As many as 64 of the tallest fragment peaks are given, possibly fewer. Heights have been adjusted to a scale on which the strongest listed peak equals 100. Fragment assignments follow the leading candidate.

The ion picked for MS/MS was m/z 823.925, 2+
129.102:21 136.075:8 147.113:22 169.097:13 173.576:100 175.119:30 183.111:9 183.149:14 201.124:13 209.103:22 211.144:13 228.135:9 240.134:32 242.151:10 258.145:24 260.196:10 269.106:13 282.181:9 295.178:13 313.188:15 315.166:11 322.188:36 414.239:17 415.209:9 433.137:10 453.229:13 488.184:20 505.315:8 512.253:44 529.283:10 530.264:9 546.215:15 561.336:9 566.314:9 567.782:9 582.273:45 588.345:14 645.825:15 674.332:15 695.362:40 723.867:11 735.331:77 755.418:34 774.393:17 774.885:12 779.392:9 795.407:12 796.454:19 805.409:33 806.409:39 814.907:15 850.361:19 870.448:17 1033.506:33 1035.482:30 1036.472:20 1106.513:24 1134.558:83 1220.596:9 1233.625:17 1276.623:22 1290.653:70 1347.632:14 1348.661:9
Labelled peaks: 735.331 [y6]; 1035.482 [y9]; 175.119 [y1]; 1106.513 [y10]; 1276.623 [y12]; 850.361 [y7]; 774.393 [y15²⁺]; 313.188 [AGLA internal]; 814.907 [precursor-H2O²⁺]; 674.332 [y13²⁺]; 201.124 [b2]; 723.867 [y14²⁺]; 242.151 [AGL internal]; 183.111 [b2-H2O]; 282.181 [b3-H2O]; 228.135 [VAG internal]
Candidate: VTVAGLAGKDPVQC(+45.99)SR (90%)
Matched intensity: 23%
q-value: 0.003
Source protein: Parkinson disease protein 7 homolog (Park7, Q99LX0)
Precursor neutral mass: 1645.835 Da

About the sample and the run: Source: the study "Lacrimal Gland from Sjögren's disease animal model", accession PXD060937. Taxonomy: Mus musculus. Conditions of this sample: material: lacrimal gland; strain: NOR/LtJ (NOD-derived); health: Sjögren's disease model (dry eye); time: 38 weeks of age; extract: urea lysate, S-Trap tryptic digest. Digestion enzyme: trypsin. The peptide ions were fragmented by HCD; the mass spectrometer was Orbitrap Fusion ETD.